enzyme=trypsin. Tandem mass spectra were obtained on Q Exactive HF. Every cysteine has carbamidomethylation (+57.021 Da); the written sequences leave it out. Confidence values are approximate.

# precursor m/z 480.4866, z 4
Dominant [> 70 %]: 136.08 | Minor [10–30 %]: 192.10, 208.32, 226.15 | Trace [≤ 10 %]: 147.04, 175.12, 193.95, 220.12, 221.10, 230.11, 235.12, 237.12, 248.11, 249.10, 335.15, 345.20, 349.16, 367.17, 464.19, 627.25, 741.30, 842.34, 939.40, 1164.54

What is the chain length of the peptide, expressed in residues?
A total of 15 residues.

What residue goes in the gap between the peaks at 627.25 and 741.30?
Measured gap 114.05 versus residue mass 114.04: a match to asparagine (N).

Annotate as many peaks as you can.
136.08 is Y immonium, 226.15 is internal-PK, 939.40 is y7+, 335.15 is y2+, 237.12 is a2+, 464.19 is y3+, 1164.54 is y9+, 367.17 is internal-TQH, 627.25 is y4+, 741.30 is y5+, 842.34 is y6+, 349.16 is internal-TQH-H2O, 175.12 is y1+, 235.12 is internal-HP, 230.11 is internal-TQ

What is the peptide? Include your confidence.
- YTQHPKPKPTNYECR (0.99)

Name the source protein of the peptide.
SLPTX15 (A0A646QEE0, Hemiscolopendra marginata), residues 28 to 42.

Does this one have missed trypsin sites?
None.

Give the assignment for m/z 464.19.
The ion y3+ gives the peak at m/z 464.19; it corresponds to the last 3 residues (ECR), charge 1+.